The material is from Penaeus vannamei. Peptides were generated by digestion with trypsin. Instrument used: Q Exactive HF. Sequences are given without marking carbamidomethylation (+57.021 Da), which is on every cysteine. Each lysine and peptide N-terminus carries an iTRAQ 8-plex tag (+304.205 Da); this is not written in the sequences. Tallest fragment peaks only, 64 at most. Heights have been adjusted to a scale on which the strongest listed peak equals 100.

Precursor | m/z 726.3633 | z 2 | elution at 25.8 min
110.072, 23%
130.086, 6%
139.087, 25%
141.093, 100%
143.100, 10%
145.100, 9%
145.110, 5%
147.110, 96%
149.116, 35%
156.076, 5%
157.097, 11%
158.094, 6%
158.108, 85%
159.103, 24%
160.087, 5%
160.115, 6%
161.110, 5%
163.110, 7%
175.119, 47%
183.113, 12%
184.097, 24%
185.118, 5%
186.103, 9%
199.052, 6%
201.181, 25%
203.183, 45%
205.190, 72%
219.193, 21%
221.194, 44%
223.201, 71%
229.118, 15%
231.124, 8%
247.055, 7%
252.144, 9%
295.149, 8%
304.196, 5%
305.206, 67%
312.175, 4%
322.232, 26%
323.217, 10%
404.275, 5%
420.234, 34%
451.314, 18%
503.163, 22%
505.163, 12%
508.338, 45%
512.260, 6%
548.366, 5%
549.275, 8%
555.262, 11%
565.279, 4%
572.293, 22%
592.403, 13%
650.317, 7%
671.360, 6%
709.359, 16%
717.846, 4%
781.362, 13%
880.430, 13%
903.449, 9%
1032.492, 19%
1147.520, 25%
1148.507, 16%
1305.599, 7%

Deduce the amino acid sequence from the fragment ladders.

The 2+ precursor at m/z 726.3633 corresponds to a neutral mass of 1450.712 Da.

y ions: C-terminus first, starting mass water plus a proton (19.018):
y1 175.119: +156.101 = R
y2 312.175: +137.056 = H
y4 572.293: +260.118 = a gap that may be L/I + M(+15.99), or P + Y (this step gives no order)
y5 671.360: +99.067 = V
y7 903.449: +232.089 = a gap that may be M + T (this step gives no order)
y8 1032.492: +129.043 = E
From the last y ion up to MH+: 419.23 = D with the terminal +304.21

From a start of one proton (1.007), the b ions read from the N-terminal end:
b1 420.234: +419.227 = D with the terminal +304.21
b2 549.275: +129.041 = E
b3 650.317: +101.042 = T
b4 781.362: +131.045 = M
b5 880.430: +99.068 = V

From these steps alone: DETMV<260.118>HR.

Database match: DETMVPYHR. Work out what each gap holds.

260.118: PY, 260.116 by calculation
Total: 1450.718 Da calculated, 1450.712 Da from the precursor.

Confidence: confident, 99%
Peak identities: H immonium = 110.07, y1-NH3 = 158.09, y1 = 175.12, y2-NH3 = 295.15, y2 = 312.18, b1 = 420.23, b2 = 549.28, y4-NH3 = 555.26, y4 = 572.29, b3 = 650.32, y5 = 671.36, p-NH3++ = 717.85, b4 = 781.36, b5 = 880.43, y7 = 903.45, y8 = 1032.49